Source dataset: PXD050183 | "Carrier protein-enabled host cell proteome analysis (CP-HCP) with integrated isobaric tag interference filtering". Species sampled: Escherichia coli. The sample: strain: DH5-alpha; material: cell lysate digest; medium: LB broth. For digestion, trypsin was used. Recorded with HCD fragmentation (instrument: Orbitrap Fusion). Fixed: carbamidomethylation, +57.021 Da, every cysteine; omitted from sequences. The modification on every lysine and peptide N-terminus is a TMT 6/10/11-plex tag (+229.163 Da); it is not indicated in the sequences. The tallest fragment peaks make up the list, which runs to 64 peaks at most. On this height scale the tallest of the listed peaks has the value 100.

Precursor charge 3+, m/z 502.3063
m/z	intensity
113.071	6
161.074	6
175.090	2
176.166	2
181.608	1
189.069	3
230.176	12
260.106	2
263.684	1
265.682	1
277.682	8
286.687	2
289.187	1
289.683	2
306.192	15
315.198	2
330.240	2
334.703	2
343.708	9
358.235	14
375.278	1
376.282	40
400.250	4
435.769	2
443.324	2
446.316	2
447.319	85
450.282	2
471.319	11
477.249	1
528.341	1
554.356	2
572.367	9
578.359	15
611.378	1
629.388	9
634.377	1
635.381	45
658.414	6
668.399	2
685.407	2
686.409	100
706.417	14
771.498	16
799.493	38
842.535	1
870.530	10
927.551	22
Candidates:
1. QLTGGLAGMAK, probability 0.99
Modified residues: only the fixed ones
Formula: C60[13C]8H119N15[15N]2O18S
Monoisotopic mass: 1503.8849 Da
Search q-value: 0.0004
Organism: Escherichia coli
Precursor neutral mass: 1503.897 Da
Peptide ends: one end was not made by the enzyme
Residues whose order the peaks leave open: none
Ion assignments:
161.074	GM-28 internal
189.069	GM internal
289.683	y3(2+)
330.240	a1
358.235	b1
376.282	y1
443.324	a2
447.319	y2
471.319	b2
554.356	b3-18
572.367	b3
578.359	y3
611.378	b4-18
629.388	b4
635.381	y4
658.414	a5
668.399	b5-18
686.409	b5
706.417	y5
771.498	a6
799.493	b6
842.535	a7
870.530	b7
927.551	b8